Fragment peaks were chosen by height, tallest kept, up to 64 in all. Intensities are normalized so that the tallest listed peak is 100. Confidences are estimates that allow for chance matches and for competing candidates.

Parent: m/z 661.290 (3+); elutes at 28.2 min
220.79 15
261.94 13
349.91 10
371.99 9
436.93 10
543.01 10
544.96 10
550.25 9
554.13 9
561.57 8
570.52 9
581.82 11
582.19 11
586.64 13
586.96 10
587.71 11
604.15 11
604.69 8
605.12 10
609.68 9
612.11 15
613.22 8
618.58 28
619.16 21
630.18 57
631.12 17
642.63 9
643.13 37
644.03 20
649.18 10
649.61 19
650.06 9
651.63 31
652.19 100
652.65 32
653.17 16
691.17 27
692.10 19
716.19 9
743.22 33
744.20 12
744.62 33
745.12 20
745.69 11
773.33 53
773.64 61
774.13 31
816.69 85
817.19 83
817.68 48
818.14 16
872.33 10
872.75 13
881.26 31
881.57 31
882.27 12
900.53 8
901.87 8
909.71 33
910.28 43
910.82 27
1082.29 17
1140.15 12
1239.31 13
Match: YGESGGQMGDTGVISSDHGK
P(correct): 0.99
Mods: none
Molecular formula: C80H124N24O33S
Calculated mass: 1980.8483 Da
Specificity: one end was not made by the enzyme
Fragment assignments:
543.01  y5
586.64  y12++
630.18  y6
631.12  y6 isotope
652.19  y13++
716.19  y14++
743.22  y7
744.20  y7 isotope
744.62  y15++
773.64  y16++
816.69  y17++
881.57  y18++
910.28  y19++
1239.31  b13

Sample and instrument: Sample origin: Rhizobium cf. leguminosarum. The sample: material: whole cell lysate; treatment: sulfoquinovose. The sample was digested using trypsin. Instrument used: LTQ Orbitrap Elite. Fragmentation used: CID. The fragment scans are low resolution (about ±0.5 m/z).